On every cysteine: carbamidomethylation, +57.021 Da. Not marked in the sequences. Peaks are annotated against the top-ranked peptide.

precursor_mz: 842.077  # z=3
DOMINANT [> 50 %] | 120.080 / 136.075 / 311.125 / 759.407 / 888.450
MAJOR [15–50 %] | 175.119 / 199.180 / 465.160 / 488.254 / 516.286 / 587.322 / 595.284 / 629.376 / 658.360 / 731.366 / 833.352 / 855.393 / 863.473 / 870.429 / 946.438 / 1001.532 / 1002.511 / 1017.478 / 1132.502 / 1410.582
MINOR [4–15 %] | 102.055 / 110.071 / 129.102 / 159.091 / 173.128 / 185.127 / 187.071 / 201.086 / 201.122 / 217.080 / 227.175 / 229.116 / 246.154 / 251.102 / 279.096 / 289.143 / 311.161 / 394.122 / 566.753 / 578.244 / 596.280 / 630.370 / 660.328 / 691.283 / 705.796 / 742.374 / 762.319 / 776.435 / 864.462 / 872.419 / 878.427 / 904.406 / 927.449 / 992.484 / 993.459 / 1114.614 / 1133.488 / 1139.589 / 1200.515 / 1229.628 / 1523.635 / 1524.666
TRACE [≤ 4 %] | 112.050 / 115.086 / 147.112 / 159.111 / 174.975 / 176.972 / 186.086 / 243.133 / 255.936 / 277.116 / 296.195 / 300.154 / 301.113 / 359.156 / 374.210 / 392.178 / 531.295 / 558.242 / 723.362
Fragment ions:
175.119	y(1) +R
246.154	y(2) +A
374.210	y(3) +Q
488.254	y(4) +N
587.322	y(5) +V
658.360	y(6) +A
759.407	y(7) +T
888.450	y(8) +E
1001.532	y(9) +L
1114.614	y(10) +L
691.283	b(6)
762.319	b(7) +A
833.352	b(8) +A
946.438	b(9) +I
1017.478	b(10) +A
1132.502	b(11) +D
566.753	b(11)++
1410.582	b(13) +YD
705.796	b(13)++
742.374	y(7)-NH3
870.429	y(8)-H2O
185.127	int. AI
187.071	int. AD
199.180	int. LL-CO
201.122	int. DL-CO
227.175	int. LL
229.116	int. DL
243.133	int. LE
251.102	int. DY-CO
279.096	int. DY
300.154	int. IAD
392.178	int. YDL
394.122	int. DYD
465.160	int. ADYD
102.055	imm E
110.071	imm H
120.080	imm F
136.075	imm Y
Best match: FSGHDFAAIADYDLLETAVNQAR
Match probability: 0.99
Elemental formula: C112H166N30O37
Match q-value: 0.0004
From protein: Purine nucleoside phosphorylase DeoD-type 2 (deoD2, Q9KNB2)
Taxon: Vibrio cholerae
Precursor neutral mass: 2523.209 Da

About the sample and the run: The origin of the sample is Vibrio cholerae O1 biovar El Tor str. N16961. Sample details: material: cell lysate immunoprecipitate; genotype: wild type with empty vector control; treatment: anti-FLAG pull-down; medium: LB; time: mid-log phase. Enzyme: trypsin. Which instrument and fragmentation? Q Exactive Plus and HCD.